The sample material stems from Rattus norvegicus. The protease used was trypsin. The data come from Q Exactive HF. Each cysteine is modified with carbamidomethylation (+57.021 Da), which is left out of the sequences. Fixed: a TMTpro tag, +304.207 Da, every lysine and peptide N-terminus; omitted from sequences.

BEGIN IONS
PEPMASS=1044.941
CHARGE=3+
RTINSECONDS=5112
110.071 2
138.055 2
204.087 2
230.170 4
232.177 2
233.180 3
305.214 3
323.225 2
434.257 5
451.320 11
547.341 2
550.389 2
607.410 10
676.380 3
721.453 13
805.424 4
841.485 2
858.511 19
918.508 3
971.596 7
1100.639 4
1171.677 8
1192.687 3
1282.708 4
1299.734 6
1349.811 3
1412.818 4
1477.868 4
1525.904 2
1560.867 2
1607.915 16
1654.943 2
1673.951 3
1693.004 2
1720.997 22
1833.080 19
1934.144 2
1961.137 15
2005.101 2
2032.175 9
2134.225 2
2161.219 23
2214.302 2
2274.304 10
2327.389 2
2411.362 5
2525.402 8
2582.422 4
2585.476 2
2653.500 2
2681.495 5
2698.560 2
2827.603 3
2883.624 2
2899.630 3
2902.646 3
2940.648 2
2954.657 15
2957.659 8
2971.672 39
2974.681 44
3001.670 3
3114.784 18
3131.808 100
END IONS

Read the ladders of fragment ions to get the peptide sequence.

The uncharged mass of the precursor at m/z 1044.941 (3+) is 3131.801 Da.

Starting from water plus a proton (19.018), the y series reads from the C-terminus:
y1 451.320: +432.302 = K(+304.21)
y2 550.389: +99.069 = V
y3 607.410: +57.021 = G
y4 721.453: +114.043 = N
y5 858.511: +137.058 = H
y6 971.596: +113.085 = L/I
y7 1100.639: +129.043 = E
y8 1171.677: +71.038 = A
y9 1299.734: +128.057 = Q
y10 1412.818: +113.084 = L/I
y11 1525.904: +113.086 = L/I
y12 1654.943: +129.039 = E
What remains between the final y ion and the whole peptide (MH+)? 1477.87 = unidentified residues

The b ions, taken from the N-terminus, build up from a proton (1.007):
b1 434.257: +433.250 = E with the terminal +304.21
b2 547.341: +113.084 = L/I
b3 676.380: +129.039 = E
b4 805.424: +129.044 = E
b5 918.508: +113.084 = L/I
b? 1607.915: +689.407 = unidentified residues
b? 1720.997: +113.082 = L/I

Between the cleavages of b 918.508 and y 1654.943, by the precursor mass: 560.36 = a gap that may be K(+304.21) + Q (this step gives no order)

Putting the steps together: ELEEL<560.36>ELLQAELHNGVK. This is not a full sequence. Each L may be isoleucine.

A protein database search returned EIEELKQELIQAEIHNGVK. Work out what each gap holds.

The gap of 560.36 is K(+304.21)Q, calculated 560.361.
The peptide's calculated mass is 3131.801 Da.

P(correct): 99%
Identified fragments: b9 at 1721.00, y5 at 858.51, b8 at 1607.92, y4 at 721.45, y1 at 451.32, y3 at 607.41, y8 at 1171.68, y6 at 971.60, y9 at 1299.73, b1 at 434.26, y7 at 1100.64, y9-NH3 at 1282.71, b4 at 805.42, y10 at 1412.82, intact tag at 305.21, b5 at 918.51, b3 at 676.38, a9 at 1693.00, immonium H at 110.07, b2 at 547.34, y11 at 1525.90, y12 at 1654.94, y2 at 550.39, y5-NH3 at 841.49